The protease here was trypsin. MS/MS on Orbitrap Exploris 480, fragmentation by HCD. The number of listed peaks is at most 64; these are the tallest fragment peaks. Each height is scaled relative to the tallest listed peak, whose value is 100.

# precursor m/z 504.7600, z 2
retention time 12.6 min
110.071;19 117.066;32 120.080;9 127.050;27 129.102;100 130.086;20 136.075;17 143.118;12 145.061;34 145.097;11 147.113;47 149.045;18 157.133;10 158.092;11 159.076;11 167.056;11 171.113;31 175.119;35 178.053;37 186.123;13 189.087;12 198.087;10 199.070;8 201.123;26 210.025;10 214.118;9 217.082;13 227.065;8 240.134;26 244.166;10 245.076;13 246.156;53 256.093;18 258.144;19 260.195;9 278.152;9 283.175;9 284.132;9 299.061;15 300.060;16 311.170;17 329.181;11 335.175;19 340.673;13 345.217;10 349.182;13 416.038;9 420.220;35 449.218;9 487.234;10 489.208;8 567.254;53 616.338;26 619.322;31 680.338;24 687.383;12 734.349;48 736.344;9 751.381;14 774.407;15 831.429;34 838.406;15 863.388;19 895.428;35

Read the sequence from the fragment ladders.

The precursor appears at m/z 504.7600 with charge 2+; its neutral mass is 1007.505 Da.

y ladder as read from the C-terminus, with water plus a proton (19.018) as the base:
y1 175.119: +156.101 = R
y3 349.182: +174.063 = a gap consistent with S + S
y4 420.220: +71.038 = A
y5 567.254: +147.034 = M(+15.99)
y6 680.338: +113.084 = L/I
y7 751.381: +71.043 = A
y8 838.406: +87.025 = S
y9 895.428: +57.022 = G
Interval from the last y ion to the full peptide (MH+): 113.08 = L/I

From a start of one proton (1.007), the b ions read from the N-terminal end:
b2 171.113: +170.106 = possibly A + V, or G + L/I
b3 258.144: +87.031 = S
b4 329.181: +71.037 = A

Together the steps give LGSALM(+15.99)A[gap 174.063]R, with each open stretch written as its mass. L = Leu or Ile.

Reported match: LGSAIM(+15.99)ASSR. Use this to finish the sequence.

174.063: SS, 174.064 by calculation
Whole peptide: calculated 1007.507 Da, measured 1007.505.

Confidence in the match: 99%
Interpreted peaks:
  567.25 y(5)
  734.35 y(7)-NH3
  175.12 y(1)
  895.43 y(9)
  420.22 y(4)
  831.43 y(9)-CH4SO
  171.11 b(2)
  616.34 y(6)-CH4SO
  240.13 b(3)-H2O
  680.34 y(6)
  258.14 b(3)
  311.17 b(4)-H2O
  838.41 y(8)
  774.41 y(8)-CH4SO
  751.38 y(7)
  349.18 y(3)
  340.67 y(6)++
  143.12 a(2)
  158.09 y(1)-NH3
  329.18 b(4)
  284.13 y(5)++
Another precursor seems to contribute: GSEDLGNGMK, 2+, precursor 504.23. Ions: b(2) 145.06, y(1) 147.11, y(2) 278.15, y(3) 335.18, y(4) 449.22, y(6) 619.32, y(8) 863.39